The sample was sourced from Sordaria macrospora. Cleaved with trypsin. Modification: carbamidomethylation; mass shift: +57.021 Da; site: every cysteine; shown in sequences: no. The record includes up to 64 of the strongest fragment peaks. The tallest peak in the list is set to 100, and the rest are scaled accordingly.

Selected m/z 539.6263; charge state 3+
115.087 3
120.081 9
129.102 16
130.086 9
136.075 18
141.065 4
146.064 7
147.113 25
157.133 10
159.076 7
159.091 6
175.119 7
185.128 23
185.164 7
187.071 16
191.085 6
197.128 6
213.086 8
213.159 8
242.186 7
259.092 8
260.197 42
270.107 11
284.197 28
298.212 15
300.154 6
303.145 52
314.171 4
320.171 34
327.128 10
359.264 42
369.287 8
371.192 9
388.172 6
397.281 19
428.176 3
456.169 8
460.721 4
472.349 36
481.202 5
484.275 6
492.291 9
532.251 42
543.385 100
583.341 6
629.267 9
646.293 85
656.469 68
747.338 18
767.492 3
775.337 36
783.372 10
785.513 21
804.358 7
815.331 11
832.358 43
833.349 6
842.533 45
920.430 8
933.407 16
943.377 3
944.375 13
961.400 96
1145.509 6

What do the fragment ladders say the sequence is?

A neutral mass of 1615.857 Da follows from the precursor at m/z 539.6263 with charge 3+.

y series from the C-terminal end, starting value H2O + H+ (19.018):
y1 147.113: +128.095 = K
y2 260.197: +113.084 = L/I
y3 359.264: +99.067 = V
y4 472.349: +113.085 = L/I
y5 543.385: +71.036 = A
y6 656.469: +113.084 = L/I
y7 785.513: +129.044 = E
y8 842.533: +57.020 = G
Subtract the last y ion from the whole peptide (MH+): 774.33 = residues left unassigned

b series, N-terminal residue first, counted from a proton (1.007):
b2 320.171: +319.164 = a gap (could be R + Y, in either order)
b4 532.251: +212.080 = a gap (could be D + P, in either order)
b5 646.293: +114.042 = N
b6 775.337: +129.044 = E
b7 832.358: +57.021 = G
b8 961.400: +129.042 = E

What the steps support is [319.164 Da][212.080 Da]NEGELALVLK; they leave the rest open. I and L are not distinguished.

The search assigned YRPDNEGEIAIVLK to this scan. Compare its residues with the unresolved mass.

YR accounts for the 319.164 gap (calc. 319.164).
PD accounts for the 212.080 gap (calc. 212.080).
Its calculated mass is 1615.857 Da, and the precursor gives 1615.857.

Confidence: confident, 99%
What each peak is: 129.102 y1-H2O+, 130.086 y1-NH3+, 136.075 immonium Y, 147.113 y1+, 157.133 int(IA-CO), 159.076 int(EG-CO), 185.128 int(IA), 185.164 int(IV-CO), 187.071 int(EG), 213.086 int(PD), 213.159 int(IV), 242.186 y2-H2O+, 260.197 y2+, 284.197 int(AIV), 298.212 int(IAI), 300.154 int(GEI), 303.145 b2-NH3+, 314.171 int(EIA), 320.171 b2+, 327.128 int(PDN), 359.264 y3+, 371.192 int(GEIA), 388.172 b6++, 397.281 int(IAIV), 456.169 int(PDNE), 472.349 y4+, 481.202 b8++, 532.251 b4+, 543.385 y5+, 629.267 b5-NH3+, 646.293 b5+, 656.469 y6+, 747.338 a6+, 775.337 b6+, 785.513 y7+, 804.358 a7+, 815.331 b7-NH3+, 832.358 b7+, 842.533 y8+, 933.407 a8+, 944.375 b8-NH3+, 961.400 b8+